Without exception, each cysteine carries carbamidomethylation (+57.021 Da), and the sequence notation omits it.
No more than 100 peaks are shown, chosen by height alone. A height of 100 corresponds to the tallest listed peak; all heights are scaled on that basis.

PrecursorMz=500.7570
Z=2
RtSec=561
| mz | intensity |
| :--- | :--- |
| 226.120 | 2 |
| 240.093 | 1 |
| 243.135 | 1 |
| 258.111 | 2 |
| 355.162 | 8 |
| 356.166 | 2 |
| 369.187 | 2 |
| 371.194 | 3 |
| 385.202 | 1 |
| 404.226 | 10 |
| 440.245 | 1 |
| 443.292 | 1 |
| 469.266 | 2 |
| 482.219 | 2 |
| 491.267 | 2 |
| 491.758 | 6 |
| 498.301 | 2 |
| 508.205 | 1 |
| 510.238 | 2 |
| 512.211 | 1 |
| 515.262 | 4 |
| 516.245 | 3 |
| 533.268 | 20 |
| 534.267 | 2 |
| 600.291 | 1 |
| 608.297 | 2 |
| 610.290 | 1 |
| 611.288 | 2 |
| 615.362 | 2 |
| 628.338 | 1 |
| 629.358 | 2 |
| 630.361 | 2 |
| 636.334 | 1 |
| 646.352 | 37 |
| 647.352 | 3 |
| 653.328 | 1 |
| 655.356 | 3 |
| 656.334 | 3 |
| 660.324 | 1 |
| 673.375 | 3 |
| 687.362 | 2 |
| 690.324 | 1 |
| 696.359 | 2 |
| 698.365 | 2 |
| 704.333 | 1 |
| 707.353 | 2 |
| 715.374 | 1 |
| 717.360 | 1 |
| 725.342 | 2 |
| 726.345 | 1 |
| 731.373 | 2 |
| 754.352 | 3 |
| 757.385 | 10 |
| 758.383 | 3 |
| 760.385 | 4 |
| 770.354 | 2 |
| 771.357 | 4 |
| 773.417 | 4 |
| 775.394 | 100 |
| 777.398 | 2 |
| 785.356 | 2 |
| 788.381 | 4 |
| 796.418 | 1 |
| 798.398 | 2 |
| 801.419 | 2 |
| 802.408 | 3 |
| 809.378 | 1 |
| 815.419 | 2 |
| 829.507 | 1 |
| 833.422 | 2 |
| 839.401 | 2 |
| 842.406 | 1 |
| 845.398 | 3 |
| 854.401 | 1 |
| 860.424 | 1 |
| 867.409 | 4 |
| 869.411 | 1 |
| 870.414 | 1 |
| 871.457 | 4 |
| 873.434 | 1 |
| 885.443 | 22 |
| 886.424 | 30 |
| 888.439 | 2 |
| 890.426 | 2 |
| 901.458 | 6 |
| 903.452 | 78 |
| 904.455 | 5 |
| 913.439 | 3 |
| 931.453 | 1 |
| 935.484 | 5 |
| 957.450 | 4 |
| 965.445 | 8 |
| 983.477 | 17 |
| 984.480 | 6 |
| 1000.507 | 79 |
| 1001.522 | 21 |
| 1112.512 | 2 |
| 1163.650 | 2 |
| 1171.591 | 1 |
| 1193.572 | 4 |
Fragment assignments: 404.23 (y3+); 533.27 (y4+); 646.35 (y5+); 775.39 (y6+); 903.45 (y7+); 226.12 (b2+); 355.16 (b3+); 725.34 (b6+); 515.26 (y4-H2O+); 516.25 (y4-NH3+); 628.34 (y5-H2O+); 757.39 (y6-H2O+); 885.44 (y7-H2O+); 886.42 (y7-NH3+); 1000.51 (precursor+); 243.14 (int(EL)); 258.11 (int(QE)); 371.19 (int(QEL)); 356.17 (b3+ isotope); 534.27 (y4+ isotope); 647.35 (y5+ isotope); 726.35 (b6+ isotope); 758.38 (y6-H2O+ isotope); 904.46 (y7+ isotope)
Best candidate: PQELEQTR (0.99)
Modifications: none
Molecular formula: C41H69N13O16
Precursor error: +0.9 ppm
Share of listed intensity explained: 68%
Species: Mus musculus
Precursor neutral mass: 999.499 Da
Stretches of unproven order: T7-R8

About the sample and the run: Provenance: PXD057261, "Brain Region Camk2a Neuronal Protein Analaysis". Biological source: Mus musculus. Conditions of this sample: extract: BONCAT-labelled protein enrichment (DBCO beads). The proteins were cleaved with trypsin. Instrument of acquisition: timsTOF Pro.